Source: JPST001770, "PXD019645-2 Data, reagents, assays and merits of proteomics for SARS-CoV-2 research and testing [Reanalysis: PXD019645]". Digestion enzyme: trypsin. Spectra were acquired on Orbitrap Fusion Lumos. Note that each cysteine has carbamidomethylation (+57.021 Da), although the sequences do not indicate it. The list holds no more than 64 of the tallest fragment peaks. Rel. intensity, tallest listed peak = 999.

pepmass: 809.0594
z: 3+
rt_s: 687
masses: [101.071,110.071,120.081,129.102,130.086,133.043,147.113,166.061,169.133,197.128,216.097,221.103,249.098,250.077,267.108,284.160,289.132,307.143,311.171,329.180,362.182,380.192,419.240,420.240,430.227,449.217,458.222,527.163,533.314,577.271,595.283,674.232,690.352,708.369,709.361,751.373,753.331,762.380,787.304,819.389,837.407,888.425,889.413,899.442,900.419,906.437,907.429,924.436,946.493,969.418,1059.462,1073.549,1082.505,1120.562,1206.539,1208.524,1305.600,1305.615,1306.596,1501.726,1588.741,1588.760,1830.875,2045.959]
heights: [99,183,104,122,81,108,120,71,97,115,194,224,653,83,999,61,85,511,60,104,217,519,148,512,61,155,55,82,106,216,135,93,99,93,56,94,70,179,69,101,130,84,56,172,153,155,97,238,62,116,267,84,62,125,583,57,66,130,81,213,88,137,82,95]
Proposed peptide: EHLSQLESPVVFCHNDLLCK
Confidence: firm, 99%
Modifications: only the fixed ones
Calculated mass: 2424.1566 Da
Precursor error: -0.1 ppm
Intensity explained: 78%
Measured neutral mass: 2424.156 Da
Stretches of unproven order: E1-H2, S4-Q5, P9-V10
Peak assignments: {"b2": 267.108, "b2-18": 249.098, "y9": 1206.539, "b3": 380.192, "y2": 307.143, "y8": 1059.462, "b8": 924.436, "b3-18": 362.182, "b5-18": 577.271, "y12": 1501.726, "int SQ": 216.097, "Imm-H": 110.071, "y6": 762.380, "y7": 899.442, "b4-18": 449.217, "b8-18": 906.437, "y13": 1588.760, "b5": 595.283, "b7": 837.407, "y10": 1305.615, "b10": 1120.562, "y1-18": 129.102, "y1": 147.113, "int PV": 197.128, "Imm-C(cam)": 133.043, "y4": 533.314, "Imm-F": 120.081, "int LSQ": 329.180, "b7-18": 819.389, "Imm-Q": 101.071, "b6-18": 690.352, "int PV-28": 169.133, "y17": 2045.959, "y12^2+": 751.373, "b6": 708.369, "y2-18": 289.132, "y15": 1830.875, "int CHND": 527.163, "y1-17": 130.086, "int SPV": 284.160, "int LSQ-18": 311.171, "b15^2+": 889.413, "int SQLE": 458.222}